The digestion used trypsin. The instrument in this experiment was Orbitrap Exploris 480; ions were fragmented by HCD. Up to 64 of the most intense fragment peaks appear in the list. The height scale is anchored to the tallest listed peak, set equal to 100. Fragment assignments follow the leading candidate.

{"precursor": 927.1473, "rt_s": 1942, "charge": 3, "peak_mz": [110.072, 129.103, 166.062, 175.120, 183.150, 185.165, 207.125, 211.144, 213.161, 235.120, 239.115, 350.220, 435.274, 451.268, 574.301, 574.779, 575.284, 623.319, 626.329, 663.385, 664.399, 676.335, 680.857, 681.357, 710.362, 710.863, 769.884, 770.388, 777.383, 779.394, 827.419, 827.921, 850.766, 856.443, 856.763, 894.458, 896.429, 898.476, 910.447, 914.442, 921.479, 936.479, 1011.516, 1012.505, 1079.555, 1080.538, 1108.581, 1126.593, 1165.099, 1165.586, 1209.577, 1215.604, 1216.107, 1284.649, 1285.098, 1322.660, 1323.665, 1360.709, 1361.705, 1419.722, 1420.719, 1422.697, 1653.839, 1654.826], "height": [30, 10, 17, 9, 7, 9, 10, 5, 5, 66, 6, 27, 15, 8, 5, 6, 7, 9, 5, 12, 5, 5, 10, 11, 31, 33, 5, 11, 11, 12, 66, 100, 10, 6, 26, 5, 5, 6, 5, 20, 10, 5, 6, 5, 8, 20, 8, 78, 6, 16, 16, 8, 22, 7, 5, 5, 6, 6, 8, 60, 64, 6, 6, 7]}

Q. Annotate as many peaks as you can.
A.
imm H: 110.07
y1: 175.12
PL-CO internal: 183.15
a2: 185.17
PH-CO internal: 207.13
PL internal: 211.14
b2: 213.16
PH internal: 235.12
HT internal: 239.12
b3: 350.22
y3: 435.27
b4: 451.27
PHPLE internal: 574.30
b6: 623.32
y5: 663.39
b12^2+: 680.86
b12^2+ iso1: 681.36
y13^2+: 710.36
y13^2+ iso1: 710.86
y14-H2O^2+: 769.88
b7: 770.39
y15^2+: 827.42
y15^2+ iso1: 827.92
b8: 898.48
y8: 936.48
y10: 1080.54
b10-H2O: 1108.58
b10: 1126.59
y11: 1209.58
y22^2+: 1215.60
y22^2+ iso1: 1216.11
y12: 1322.66
y12 iso1: 1323.67
b12: 1360.71
b12 iso1: 1361.71
y13: 1419.72
y13 iso1: 1420.72
y15: 1653.84

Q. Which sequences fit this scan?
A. VLHTGDFKIDPHPLEGSGTDLDLFR
Probability: 99%
Also possible: none in contention

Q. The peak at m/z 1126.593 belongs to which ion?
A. m/z 1126.593: b10, the first 10 residues (VLHTGDFKID), charge 1+.

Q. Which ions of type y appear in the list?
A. y1, y3, y5, y8, y10, y11, y12, y13, y15 and y22.

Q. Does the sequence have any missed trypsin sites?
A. 1: after K8.